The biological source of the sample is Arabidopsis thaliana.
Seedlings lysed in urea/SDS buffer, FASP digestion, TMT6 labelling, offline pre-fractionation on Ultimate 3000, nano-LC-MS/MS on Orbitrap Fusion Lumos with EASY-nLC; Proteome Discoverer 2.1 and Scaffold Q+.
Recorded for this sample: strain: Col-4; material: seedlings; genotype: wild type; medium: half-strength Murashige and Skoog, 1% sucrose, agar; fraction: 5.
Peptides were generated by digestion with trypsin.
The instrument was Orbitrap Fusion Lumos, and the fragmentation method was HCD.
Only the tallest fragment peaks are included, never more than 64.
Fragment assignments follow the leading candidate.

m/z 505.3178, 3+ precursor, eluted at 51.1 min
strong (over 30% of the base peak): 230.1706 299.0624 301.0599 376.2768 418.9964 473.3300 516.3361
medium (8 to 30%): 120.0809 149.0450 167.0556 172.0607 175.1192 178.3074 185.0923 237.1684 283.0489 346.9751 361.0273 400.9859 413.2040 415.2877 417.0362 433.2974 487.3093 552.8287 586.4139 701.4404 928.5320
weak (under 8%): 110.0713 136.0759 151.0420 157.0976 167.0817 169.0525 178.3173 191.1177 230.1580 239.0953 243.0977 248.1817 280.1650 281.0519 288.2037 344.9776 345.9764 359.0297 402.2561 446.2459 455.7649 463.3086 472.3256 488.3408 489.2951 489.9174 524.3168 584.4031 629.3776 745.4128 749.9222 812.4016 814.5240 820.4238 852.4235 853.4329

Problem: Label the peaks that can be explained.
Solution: 376.2768 y1, 473.3300 y2, 237.1684 y2^2, 586.4139 y3, 701.4404 y4, 814.5240 y5, 516.3361 b3, 928.5320 b7, 455.7649 b7-18^2, 488.3408 a3, 413.2040 internal-PSLD, 230.1706 tag ion

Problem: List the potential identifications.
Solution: TGK[TMT6plex]PSLDLPK[TMT6plex]
Match probability: 99%

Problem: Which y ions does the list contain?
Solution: y1, y2, y3, y4 and y5.